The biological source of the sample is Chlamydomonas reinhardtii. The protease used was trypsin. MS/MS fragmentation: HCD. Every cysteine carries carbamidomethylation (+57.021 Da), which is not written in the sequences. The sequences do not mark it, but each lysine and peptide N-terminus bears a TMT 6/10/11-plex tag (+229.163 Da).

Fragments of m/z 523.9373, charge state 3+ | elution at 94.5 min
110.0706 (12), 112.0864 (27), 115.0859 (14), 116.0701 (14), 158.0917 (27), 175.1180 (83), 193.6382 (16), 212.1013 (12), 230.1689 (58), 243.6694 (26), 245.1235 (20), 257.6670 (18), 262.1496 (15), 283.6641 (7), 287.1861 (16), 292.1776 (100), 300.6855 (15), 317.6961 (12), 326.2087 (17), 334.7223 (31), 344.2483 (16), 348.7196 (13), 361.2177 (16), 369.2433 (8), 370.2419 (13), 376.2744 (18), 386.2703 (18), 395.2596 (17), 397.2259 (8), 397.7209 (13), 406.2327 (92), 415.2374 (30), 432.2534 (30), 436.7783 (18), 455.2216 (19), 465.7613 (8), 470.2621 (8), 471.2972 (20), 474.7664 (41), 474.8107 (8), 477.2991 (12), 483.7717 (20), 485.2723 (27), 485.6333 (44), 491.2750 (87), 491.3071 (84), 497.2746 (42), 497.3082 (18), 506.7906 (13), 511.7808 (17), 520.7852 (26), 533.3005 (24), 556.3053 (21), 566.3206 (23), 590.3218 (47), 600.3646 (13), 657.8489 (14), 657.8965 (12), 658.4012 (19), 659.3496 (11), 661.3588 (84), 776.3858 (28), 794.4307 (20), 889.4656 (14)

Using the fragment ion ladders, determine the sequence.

Precursor m/z 523.9373, charge 3+, neutral mass 1568.790 Da.

Beginning at water plus a proton (19.018), read the y ions from the C-terminus:
y1 175.1180: +156.1002 = R
y2 262.1496: +87.0316 = S
y3 361.2177: +99.0681 = V
y4 432.2534: +71.0357 = A
y5 533.3005: +101.0471 = T
y6 590.3218: +57.0213 = G
y7 661.3588: +71.0370 = A
y8 776.3858: +115.0270 = D
y9 889.4656: +113.0798 = L/I
Subtracting the last y ion from MH+: 680.33 = an unassigned stretch

These steps get as far as [gap 680.33]LDAGTAVSR, leaving the gaps open. Any L could be I.

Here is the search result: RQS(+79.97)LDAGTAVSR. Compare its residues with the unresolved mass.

680.33: (+229.16)-RQS(+79.97), 680.321 by calculation
Whole peptide: calculated 1568.787 Da, measured 1568.790.

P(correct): 99%
Interpreted peaks:
- immonium R-NH3, 112.09
- y(1)-NH3, 158.09
- y(1), 175.12
- b(1)²⁺, 193.64
- intact tag, 230.17
- y(2)-NH3, 245.12
- b(2)²⁺, 257.67
- y(2), 262.15
- b(3)-H3PO4²⁺, 292.18
- b(4)-H3PO4²⁺, 348.72
- y(3), 361.22
- b(1), 386.27
- b(5)-H3PO4²⁺, 406.23
- y(4), 432.25
- b(5)²⁺, 455.22
- b(7)-H3PO4²⁺, 470.26
- prec-H3PO4³⁺, 491.28
- b(8)-H3PO4²⁺, 520.79
- y(5), 533.30
- b(9)-H3PO4²⁺, 556.31
- y(6), 590.32
- y(7), 661.36
- y(8), 776.39
- y(9), 889.47